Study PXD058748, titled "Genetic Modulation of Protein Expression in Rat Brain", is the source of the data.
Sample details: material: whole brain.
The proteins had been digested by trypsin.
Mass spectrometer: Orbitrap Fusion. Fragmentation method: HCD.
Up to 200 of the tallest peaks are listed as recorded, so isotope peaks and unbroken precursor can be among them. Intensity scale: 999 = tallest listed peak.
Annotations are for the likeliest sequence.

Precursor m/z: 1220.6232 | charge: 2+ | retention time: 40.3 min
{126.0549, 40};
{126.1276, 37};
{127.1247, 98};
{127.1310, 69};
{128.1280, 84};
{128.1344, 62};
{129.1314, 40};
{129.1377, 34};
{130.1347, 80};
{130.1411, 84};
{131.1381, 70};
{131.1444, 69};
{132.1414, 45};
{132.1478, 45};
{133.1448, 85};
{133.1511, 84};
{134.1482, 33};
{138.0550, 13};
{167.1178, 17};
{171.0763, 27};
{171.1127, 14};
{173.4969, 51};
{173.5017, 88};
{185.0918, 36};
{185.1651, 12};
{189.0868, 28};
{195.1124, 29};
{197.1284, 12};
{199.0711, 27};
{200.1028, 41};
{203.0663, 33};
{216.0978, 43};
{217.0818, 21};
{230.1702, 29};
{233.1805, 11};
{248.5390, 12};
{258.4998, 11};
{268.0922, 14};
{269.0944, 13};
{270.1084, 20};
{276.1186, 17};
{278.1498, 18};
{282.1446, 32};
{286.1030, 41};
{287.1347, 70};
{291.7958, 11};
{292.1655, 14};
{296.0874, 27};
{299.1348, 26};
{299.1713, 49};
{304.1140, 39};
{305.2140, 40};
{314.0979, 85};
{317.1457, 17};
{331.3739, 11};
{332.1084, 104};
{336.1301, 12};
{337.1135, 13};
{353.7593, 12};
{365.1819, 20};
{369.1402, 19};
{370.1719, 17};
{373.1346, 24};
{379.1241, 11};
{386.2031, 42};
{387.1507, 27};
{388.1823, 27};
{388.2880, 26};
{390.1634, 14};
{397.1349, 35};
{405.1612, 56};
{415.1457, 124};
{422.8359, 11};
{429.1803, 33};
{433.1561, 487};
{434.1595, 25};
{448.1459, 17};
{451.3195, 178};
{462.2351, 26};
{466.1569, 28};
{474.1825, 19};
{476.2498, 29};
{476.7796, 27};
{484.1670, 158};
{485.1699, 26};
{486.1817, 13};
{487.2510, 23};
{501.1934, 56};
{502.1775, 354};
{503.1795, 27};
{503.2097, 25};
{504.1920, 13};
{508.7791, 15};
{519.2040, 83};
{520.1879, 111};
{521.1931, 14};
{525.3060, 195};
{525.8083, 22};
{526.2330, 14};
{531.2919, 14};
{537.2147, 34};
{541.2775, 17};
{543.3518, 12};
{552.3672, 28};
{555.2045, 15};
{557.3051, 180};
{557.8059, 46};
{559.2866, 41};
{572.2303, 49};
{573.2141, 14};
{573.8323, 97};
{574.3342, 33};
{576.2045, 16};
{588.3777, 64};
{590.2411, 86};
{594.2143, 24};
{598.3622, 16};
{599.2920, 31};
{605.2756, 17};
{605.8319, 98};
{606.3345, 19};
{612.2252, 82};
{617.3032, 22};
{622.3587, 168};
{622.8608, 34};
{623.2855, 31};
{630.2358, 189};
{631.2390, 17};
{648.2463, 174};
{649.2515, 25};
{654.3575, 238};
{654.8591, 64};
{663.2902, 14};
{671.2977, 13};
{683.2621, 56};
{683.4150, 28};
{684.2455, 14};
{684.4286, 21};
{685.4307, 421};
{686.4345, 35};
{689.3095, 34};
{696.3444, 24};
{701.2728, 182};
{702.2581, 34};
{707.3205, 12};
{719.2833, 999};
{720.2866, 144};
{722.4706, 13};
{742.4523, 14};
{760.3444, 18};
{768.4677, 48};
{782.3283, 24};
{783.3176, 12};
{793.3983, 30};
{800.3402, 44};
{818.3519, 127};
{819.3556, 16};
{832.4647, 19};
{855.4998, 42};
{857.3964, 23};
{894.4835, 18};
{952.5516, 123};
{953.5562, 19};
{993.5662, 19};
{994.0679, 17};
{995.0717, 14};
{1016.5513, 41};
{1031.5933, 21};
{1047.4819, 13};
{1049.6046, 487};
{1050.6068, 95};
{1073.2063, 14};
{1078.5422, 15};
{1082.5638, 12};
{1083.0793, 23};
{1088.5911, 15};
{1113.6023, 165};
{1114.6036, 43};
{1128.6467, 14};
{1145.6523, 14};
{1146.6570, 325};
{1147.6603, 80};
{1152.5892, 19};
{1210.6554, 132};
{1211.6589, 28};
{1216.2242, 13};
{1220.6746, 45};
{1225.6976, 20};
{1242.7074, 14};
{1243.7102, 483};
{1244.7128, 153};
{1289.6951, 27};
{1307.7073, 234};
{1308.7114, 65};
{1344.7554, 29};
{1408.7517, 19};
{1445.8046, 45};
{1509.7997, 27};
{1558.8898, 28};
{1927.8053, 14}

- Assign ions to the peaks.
  451.3195 -> y1; 588.3777 -> y2; 685.4307 -> y3; 832.4647 -> y4; 1016.5513 -> y6; 1113.6023 -> y7; 1210.6554 -> y8; 1307.7073 -> y9; 1408.7517 -> y10; 1509.7997 -> y11; 217.0818 -> b2; 332.1084 -> b3; 433.1561 -> b4; 520.1879 -> b5; 648.2463 -> b6; 719.2833 -> b7; 818.3519 -> b8; 768.4677 -> y4-CH4SO; 855.4998 -> y5-CH4SO; 952.5516 -> y6-CH4SO; 1049.6046 -> y7-CH4SO; 1146.6570 -> y8-CH4SO; 1243.7102 -> y9-CH4SO; 1289.6951 -> y9-H2O; 1344.7554 -> y10-CH4SO; 1445.8046 -> y11-CH4SO; 1558.8898 -> y12-CH4SO; 199.0711 -> b2-H2O; 314.0979 -> b3-H2O; 415.1457 -> b4-H2O; 502.1775 -> b5-H2O; 630.2358 -> b6-H2O; 701.2728 -> b7-H2O; 702.2581 -> b7-NH3; 800.3402 -> b8-H2O; 189.0868 -> a2; 304.1140 -> a3; 405.1612 -> a4; 167.1178 -> int(PP-CO); 171.1127 -> int(AV); 185.0918 -> int(PS); 195.1124 -> int(PP); 200.1028 -> int(QA); 203.0663 -> int(SD); 216.0978 -> int(SQ); 282.1446 -> int(PPS); 287.1347 -> int(SQA); 292.1655 -> int(PPP); 299.1348 -> int(TSQ-H2O); 299.1713 -> int(QAV); 317.1457 -> int(TSQ); 386.2031 -> int(SQAV); 388.1823 -> int(TSQA); 429.1803 -> int(PPSM(ox)); 476.2498 -> int(PPPPS); 526.2330 -> int(PPPSM(ox)); 623.2855 -> int(PPPPSM(ox)); 663.2902 -> int(PPSM(ox)PH); 305.2140 -> whole tag; 126.1276 -> reporter; 127.1247 -> reporter; 127.1310 -> reporter; 128.1280 -> reporter; 128.1344 -> reporter; 129.1314 -> reporter; 129.1377 -> reporter; 130.1347 -> reporter; 130.1411 -> reporter; 131.1381 -> reporter; 131.1444 -> reporter; 132.1414 -> reporter; 132.1478 -> reporter; 133.1448 -> reporter; 133.1511 -> reporter; 134.1482 -> reporter; 434.1595 -> b4 isotope; 503.1795 -> b5-H2O isotope; 521.1931 -> b5 isotope; 631.2390 -> b6-H2O isotope; 649.2515 -> b6 isotope; 686.4345 -> y3 isotope; 720.2866 -> b7 isotope; 819.3556 -> b8 isotope; 953.5562 -> y6-CH4SO isotope; 1050.6068 -> y7-CH4SO isotope; 1114.6036 -> y7 isotope; 1147.6603 -> y8-CH4SO isotope; 1211.6589 -> y8 isotope; 1244.7128 -> y9-CH4SO isotope; 1308.7114 -> y9 isotope

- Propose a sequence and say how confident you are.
  (ac)-SSDTSQAVITTPPPPSM(ox)PHK(tmtpro)
Match confidence: confident

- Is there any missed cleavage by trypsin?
  Zero.